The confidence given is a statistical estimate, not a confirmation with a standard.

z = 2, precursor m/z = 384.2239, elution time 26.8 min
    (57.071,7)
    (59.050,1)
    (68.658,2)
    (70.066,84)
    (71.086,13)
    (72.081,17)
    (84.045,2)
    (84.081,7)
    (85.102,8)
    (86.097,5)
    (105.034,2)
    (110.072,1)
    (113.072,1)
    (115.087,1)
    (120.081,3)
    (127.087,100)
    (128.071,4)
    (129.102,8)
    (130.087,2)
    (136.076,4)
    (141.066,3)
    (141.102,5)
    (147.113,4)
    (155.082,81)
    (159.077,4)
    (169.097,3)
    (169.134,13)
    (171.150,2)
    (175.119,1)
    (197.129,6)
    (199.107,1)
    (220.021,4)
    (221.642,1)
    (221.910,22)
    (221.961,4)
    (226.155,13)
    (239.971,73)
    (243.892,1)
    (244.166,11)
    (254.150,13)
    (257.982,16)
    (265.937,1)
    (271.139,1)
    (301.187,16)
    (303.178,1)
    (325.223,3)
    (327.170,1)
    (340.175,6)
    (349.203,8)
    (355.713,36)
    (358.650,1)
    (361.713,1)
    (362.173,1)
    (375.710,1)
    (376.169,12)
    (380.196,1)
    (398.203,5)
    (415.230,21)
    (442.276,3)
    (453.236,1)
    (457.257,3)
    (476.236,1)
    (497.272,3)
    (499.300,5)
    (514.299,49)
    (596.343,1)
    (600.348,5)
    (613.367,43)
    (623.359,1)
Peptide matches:
- GPVVNGPK [99%]
Modifications: none
Calculated monoisotopic mass: 766.4337 Da
Backbone bonds with an ion: 7 of 7
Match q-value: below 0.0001
Protein match: Enoyl-[acyl-carrier-protein] reductase [NADH] (fabV, Q9HZP8)
Location: 35-42
Neutral mass: 766.433 Da
Ion assignments: Imm-P = 70.066 | Imm-V = 72.081 | Imm-K-NH3 = 84.081 | a2 = 127.087 | y1-H2O = 129.102 | y1-NH3 = 130.087 | y1 = 147.113 | b2 = 155.082 | internal PV-CO = 169.134 | internal PV = 197.129 | a3 = 226.155 | y2 = 244.166 | b3 = 254.150 | internal VNG = 271.139 | y3 = 301.187 | y7++ = 355.713 | precursor-NH3++ = 375.710 | y4-NH3 = 398.203 | y4 = 415.230 | y5-NH3 = 497.272 | y5 = 514.299 | y6-NH3 = 596.343 | y6 = 613.367

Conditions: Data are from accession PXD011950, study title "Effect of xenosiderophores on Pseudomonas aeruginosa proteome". The sample derives from Pseudomonas aeruginosa PAO1. Conditions of this sample: strain: PAO1; material: cell lysate; medium: iron-starvation medium. The digestion used trypsin. Instrument: Q Exactive.